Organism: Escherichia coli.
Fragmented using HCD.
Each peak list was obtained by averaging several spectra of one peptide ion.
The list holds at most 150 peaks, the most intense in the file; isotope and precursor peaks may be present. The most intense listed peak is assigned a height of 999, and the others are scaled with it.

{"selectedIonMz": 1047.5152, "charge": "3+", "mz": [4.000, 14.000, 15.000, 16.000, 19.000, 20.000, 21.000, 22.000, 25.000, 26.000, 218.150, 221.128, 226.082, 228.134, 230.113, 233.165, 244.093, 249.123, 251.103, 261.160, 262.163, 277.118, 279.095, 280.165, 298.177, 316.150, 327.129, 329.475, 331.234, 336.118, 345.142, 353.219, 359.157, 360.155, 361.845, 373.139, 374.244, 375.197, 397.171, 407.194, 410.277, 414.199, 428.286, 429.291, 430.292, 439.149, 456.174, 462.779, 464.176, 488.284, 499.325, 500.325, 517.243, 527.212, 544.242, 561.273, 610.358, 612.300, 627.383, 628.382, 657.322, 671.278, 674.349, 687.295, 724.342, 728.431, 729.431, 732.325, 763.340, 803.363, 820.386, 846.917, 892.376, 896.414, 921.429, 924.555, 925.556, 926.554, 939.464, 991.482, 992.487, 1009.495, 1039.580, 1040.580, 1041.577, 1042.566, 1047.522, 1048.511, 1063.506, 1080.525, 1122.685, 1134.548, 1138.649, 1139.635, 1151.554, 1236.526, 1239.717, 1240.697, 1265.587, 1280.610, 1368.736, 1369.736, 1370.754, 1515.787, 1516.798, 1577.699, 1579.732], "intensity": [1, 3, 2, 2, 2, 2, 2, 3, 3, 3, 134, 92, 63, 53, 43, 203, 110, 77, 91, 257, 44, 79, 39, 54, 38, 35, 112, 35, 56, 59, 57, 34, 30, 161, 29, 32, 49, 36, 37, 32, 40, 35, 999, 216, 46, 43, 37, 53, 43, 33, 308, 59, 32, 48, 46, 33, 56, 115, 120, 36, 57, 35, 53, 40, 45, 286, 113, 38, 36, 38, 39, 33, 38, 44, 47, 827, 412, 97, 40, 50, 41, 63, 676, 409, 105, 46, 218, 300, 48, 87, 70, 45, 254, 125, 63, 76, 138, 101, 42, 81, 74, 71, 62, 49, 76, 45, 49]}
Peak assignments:
  218.150 y2 +AK
  331.234 y3 +L
  428.286 y4 +P
  499.325 y5 +A
  627.383 y6 +Q
  728.431 y7 +T
  924.555 y9 +PV
  462.779 y9++
  1039.580 y10 +D
  1138.649 y11 +V
  1368.736 y13 +ET
  1515.787 y14 +F
  261.160 b2 +LF
  374.244 b3 +I
  488.284 b4 +N
  674.349 b6 +GE
  1009.495 b9 +YTA
  1080.525 b10 +A
  1151.554 b11 +A
  1280.610 b12 +E
  410.277 y4-H2O
  610.358 y6-NH3
  657.322 b6-NH3
  820.386 b7-NH3
  921.429 b8-NH3
  991.482 b9-H2O
  1063.506 b10-NH3
  1134.548 b11-NH3
  233.165 a2
  1047.522 parent+++
  221.128 int TF-CO
  228.134 int IN
  230.113 int TQ
  249.123 int TF
  277.118 int FE
  280.165 int PVT-H2O
  298.177 int PVT
  316.150 int TVD
  353.219 int APLA
  375.197 int FIN
  407.194 int YTAA
  414.199 int INGE
  464.176 int NGEY
  262.163 b2 isotope
  429.291 y4 isotope
  430.292 y4 2nd isotope
  500.325 y5 isotope
  628.382 y6 isotope
  729.431 y7 isotope
  925.556 y9 isotope
  926.554 y9 2nd isotope
  992.487 b9-H2O isotope
  1040.580 y10 isotope
  1041.577 y10 2nd isotope
  1042.566 y10 3rd isotope
  1139.635 y11 isotope
  1369.736 y13 isotope
  1370.754 y13 2nd isotope
  1516.798 y14 isotope
Rank 1: LFINGEYTAAAEN[+0.9840]ETFETVDPVTQAPLAK - almost certain
Mods: deamidation on N13; Molecular formula: C141H214N32O49; Calculated mass: 3139.5237 Da; Explained intensity: 76%; Cleavages seen: 19 of 28; From protein: NADP/NAD-dependent aldehyde dehydrogenase PuuC (puuC, P23883); Location: 22-50; Species: Escherichia coli